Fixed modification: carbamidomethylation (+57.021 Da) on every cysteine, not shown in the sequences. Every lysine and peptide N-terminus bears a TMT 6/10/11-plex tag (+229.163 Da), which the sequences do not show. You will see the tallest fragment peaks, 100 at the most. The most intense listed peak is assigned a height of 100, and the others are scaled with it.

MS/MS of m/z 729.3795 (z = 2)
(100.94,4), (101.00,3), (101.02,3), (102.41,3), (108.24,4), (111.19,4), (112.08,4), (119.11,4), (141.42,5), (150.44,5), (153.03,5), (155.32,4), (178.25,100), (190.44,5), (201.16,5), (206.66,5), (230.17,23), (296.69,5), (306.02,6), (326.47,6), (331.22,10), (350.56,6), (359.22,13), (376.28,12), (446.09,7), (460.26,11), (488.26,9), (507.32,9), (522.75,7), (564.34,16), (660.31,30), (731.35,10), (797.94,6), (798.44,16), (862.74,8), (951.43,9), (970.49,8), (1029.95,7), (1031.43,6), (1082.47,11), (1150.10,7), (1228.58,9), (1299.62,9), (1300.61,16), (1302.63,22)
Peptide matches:
#1 EEGDAYGMK (prob. 0.99)
Modified residues: only the fixed ones
Calculated mass: 1456.7274 Da
Intensity explained: 39%
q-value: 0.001
Species: Desulfitobacterium hafniense
Precursor neutral mass: 1456.744 Da
Residues the ladder does not order: G3-D4
Assigned peaks:
230.17: whole tag
331.22: a(1)
359.22: b(1)
376.28: y(1)
460.26: a(2)
488.26: b(2)
507.32: y(2)
564.34: y(3)
660.31: b(4)
731.35: b(5)
798.44: y(5)
951.43: b(7)
970.49: y(7)
1082.47: b(8)

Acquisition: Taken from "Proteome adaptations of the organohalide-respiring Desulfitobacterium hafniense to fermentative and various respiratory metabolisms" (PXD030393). The sample is from Desulfitobacterium hafniense DCB-2. Proteins were cut into peptides with trypsin. The mass spectrometer used was Orbitrap Fusion Lumos, with HCD as the fragmentation method.